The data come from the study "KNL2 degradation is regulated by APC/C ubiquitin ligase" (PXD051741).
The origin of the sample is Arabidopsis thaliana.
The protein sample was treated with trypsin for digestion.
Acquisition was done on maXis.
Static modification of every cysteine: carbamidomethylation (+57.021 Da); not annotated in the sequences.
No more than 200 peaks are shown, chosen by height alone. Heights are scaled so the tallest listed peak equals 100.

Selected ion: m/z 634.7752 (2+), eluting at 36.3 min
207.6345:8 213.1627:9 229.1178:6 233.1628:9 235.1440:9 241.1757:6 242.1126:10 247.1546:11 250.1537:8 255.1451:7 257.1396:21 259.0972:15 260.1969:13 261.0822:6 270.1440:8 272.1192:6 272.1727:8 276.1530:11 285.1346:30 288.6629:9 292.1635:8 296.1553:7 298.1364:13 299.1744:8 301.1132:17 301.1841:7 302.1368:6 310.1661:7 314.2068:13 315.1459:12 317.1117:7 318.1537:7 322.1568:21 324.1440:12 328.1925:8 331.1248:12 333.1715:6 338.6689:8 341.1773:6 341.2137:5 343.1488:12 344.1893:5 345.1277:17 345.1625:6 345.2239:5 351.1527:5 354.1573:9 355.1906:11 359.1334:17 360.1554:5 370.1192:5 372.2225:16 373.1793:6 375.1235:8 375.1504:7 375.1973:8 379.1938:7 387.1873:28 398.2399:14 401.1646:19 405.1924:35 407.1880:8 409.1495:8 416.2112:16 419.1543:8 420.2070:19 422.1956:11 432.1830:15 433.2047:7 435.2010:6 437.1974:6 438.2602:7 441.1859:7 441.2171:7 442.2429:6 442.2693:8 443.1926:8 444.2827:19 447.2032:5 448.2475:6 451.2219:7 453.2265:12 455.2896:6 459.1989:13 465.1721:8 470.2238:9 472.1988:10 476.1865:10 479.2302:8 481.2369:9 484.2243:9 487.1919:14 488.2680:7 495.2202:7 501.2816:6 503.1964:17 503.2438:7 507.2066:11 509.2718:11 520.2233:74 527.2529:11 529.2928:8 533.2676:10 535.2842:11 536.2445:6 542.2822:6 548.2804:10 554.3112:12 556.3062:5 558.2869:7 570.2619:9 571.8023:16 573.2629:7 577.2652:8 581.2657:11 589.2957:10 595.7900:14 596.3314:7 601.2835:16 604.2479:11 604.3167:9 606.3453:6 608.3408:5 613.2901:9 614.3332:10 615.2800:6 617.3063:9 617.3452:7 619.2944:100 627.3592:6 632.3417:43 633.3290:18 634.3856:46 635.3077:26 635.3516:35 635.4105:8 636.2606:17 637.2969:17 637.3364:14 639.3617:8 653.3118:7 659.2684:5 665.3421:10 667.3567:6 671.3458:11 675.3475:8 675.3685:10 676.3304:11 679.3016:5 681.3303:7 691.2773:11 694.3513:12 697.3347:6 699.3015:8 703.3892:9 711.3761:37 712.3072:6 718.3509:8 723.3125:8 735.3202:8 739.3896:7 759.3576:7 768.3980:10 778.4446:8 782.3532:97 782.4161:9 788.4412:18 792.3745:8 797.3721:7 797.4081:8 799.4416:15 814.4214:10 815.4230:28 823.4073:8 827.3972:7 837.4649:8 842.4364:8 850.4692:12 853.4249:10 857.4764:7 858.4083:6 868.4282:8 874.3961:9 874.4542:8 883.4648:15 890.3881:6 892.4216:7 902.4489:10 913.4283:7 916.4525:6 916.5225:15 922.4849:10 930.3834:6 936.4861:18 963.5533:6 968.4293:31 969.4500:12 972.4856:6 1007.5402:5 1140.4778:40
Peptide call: GAGDWYVDEEK 99%
Elemental formula: C56H77N13O21 | Calculated mass: 1267.5357 Da | Cleavages seen: 7 of 10 | Measured neutral mass: 1267.536 Da | Order taken from the database: G1-A2, G3-D4, E10-K11
Peaks accounted for: 276.1530 [y2]; 301.1132 [b4]; 359.1334 [internal GDW]; 387.1873 [y3-H2O]; 405.1924 [y3]; 459.1989 [a5]; 465.1721 [internal DWY]; 487.1919 [b5]; 503.1964 [y4-NH3]; 507.2066 [internal YVDE]; 520.2233 [y4]; 601.2835 [y5-H2O]; 619.2944 [y5]; 782.3532 [y6]; 968.4293 [y7]; 1140.4778 [y9]
Looks chimeric with: VFADHVVESSEVTTGVTK, charge 3, m/z 635.66; its peaks: 433.2047 [b4]; 570.2619 [b5]; 606.3453 [y6]; 768.3980 [b7]